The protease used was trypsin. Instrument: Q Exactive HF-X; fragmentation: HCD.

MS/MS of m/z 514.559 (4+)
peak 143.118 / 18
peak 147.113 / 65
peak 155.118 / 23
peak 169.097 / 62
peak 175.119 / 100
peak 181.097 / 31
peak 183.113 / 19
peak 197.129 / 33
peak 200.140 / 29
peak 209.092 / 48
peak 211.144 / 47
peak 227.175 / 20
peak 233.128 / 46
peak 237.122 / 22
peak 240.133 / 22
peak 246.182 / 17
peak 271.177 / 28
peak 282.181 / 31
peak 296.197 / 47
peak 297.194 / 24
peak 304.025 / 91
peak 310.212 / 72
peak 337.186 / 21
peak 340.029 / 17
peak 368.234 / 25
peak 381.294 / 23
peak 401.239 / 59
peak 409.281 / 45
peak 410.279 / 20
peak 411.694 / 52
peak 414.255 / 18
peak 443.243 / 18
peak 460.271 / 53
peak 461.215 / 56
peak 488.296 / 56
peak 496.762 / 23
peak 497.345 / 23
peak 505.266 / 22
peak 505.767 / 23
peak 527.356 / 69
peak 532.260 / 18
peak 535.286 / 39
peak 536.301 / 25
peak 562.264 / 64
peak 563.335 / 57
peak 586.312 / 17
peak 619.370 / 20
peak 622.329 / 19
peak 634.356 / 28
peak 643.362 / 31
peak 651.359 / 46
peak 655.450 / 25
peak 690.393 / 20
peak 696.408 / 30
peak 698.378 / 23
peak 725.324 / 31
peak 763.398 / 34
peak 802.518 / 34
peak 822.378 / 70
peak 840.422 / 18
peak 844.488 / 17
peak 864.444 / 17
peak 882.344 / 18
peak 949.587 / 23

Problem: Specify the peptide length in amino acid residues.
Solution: Residues: 21.

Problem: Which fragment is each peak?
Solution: 147.113 -> y1 +K, 246.182 -> y2 +V, 527.356 -> y5 +PAL, 655.450 -> y6 +K, 802.518 -> y7 +F, 949.587 -> y8 +F, 696.408 -> y14²⁺, 844.488 -> y17²⁺ +PAK, 563.335 -> y17³⁺, 619.370 -> y19³⁺ +PA, 200.140 -> b2 +KA, 297.194 -> b3 +P, 368.234 -> b4 +A, 183.113 -> b2-NH3, 240.133 -> int(APA), 282.181 -> int(PAL), 337.186 -> int(APAP), 410.279 -> int(KPAL)

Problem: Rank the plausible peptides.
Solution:
- KAPAPAKGAAAATFFKPALVK [confident]

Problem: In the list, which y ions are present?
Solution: y1, y2, y5, y6, y7, y8, y14, y17 and y19.

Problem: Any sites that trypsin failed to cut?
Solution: 2 in total, after K1 and K7.